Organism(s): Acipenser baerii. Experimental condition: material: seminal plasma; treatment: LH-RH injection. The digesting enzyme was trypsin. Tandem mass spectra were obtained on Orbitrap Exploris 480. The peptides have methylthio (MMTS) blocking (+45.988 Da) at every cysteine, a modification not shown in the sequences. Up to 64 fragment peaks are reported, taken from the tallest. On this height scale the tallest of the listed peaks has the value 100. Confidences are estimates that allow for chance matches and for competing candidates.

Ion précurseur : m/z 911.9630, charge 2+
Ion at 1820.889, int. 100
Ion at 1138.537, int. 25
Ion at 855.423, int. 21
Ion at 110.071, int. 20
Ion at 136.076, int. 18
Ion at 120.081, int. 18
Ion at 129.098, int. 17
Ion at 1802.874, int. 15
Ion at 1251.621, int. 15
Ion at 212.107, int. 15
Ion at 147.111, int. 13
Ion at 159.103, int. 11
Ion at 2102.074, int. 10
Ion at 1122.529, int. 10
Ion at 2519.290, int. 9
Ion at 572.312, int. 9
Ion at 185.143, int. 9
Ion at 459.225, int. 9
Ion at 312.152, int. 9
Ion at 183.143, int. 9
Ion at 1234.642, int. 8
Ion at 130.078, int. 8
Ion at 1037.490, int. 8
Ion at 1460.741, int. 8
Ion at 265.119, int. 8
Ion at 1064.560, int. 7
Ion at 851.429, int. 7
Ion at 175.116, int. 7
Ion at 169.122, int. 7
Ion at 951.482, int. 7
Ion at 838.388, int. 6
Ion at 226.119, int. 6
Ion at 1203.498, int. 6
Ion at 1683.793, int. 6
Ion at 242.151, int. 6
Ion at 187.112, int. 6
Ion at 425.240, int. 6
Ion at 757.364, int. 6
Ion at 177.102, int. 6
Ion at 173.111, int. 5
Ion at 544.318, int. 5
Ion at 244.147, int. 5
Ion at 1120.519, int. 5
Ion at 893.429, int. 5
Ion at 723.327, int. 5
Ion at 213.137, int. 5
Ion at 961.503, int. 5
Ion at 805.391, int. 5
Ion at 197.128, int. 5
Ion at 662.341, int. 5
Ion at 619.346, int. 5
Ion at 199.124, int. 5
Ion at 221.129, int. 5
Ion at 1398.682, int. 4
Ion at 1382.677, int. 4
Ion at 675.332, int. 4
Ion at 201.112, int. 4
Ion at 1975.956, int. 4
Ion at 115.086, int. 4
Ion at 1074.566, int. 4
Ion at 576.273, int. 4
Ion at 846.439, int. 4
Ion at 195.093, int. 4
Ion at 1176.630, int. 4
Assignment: LPVDFITADKFDENAK [99%]
Formula: C83H127N19O27; Bonds covered: 10 of 15; Specificity: one end was not made by the enzyme; Stretches of unproven order: P2-V3, A8-D9, D12-A15
Interpreted peaks:
* 147.111 = y1+
* 576.273 = y5+
* 723.327 = y6+
* 851.429 = y7+
* 1037.490 = y9+
* 1138.537 = y10+
* 1251.621 = y11+
* 1398.682 = y12+
* 757.364 = y13++
* 855.423 = y15++
* 425.240 = b4+
* 572.312 = b5+
* 1120.519 = y10-H2O+
* 459.225 = internal PVDF
* 120.081 = immonium F